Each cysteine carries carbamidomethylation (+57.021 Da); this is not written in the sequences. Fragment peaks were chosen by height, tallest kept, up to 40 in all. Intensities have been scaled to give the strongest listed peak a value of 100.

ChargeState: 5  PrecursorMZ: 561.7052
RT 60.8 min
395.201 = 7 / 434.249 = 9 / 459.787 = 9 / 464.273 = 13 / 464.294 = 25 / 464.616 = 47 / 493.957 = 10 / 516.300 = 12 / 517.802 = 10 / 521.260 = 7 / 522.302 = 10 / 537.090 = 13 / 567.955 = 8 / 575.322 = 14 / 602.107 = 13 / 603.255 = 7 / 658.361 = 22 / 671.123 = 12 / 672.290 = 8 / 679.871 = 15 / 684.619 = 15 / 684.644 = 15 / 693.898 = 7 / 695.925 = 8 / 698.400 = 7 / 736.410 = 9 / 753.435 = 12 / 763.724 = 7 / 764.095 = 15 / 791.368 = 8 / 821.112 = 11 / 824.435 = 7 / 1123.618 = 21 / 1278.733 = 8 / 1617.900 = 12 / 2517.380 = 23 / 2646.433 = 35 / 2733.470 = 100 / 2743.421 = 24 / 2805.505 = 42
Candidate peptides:
#1 ASEDLLKEHYIDLKDRPFFAGLVK 0.90
Mods: none
Formula: C130H202N32O37
Intensity explained: 34%
Bond coverage: 7 of 23
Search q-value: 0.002
Residues whose order the peaks leave open: D4-I11, L13-K14, R16-K24
Peak annotations:
517.802: y9++
575.322: y10++ +D
695.925: y12++ +LK
464.273: y12+++
753.435: y13++ +D
2517.380: y21
2646.433: y22 +E
2733.470: y23 +S
395.201: int(KEH)

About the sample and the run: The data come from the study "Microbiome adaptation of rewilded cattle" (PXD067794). Sample origin: Bos taurus. Conditions of this sample: material: feces; setting: rewilded free-ranging herd, forest and coastal foraging; extract: microbial cell protein, in-gel tryptic digest. Protein digestion was performed with trypsin. Instrument = timsTOF Pro.